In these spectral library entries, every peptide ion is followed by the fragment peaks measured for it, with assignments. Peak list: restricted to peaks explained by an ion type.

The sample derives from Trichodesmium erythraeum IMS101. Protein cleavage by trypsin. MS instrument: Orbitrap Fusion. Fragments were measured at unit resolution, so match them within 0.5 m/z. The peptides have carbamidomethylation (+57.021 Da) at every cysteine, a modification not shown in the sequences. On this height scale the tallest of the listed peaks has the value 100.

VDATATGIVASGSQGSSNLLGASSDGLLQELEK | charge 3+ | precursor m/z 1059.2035
215.05 42 b2
286.04 30 b3
369.12 32 b4-H2O
387.13 29 b4
518.20 58 y4
646.28 32 y5
711.26 53 b8-H2O
729.27 43 b8
759.34 94 y6
802.76 28 b18(2+)
810.37 30 b9-H2O
872.34 30 y7
887.45 75 y17(2+)
929.48 72 y8
930.41 50 y8+i
1044.49 46 y9
1130.20 28 y23-H2O(2+)
1131.43 37 y10
1218.49 46 y11
1219.38 32 y11+i
1346.64 100 y13
1347.56 93 y13+i
Conf.: secure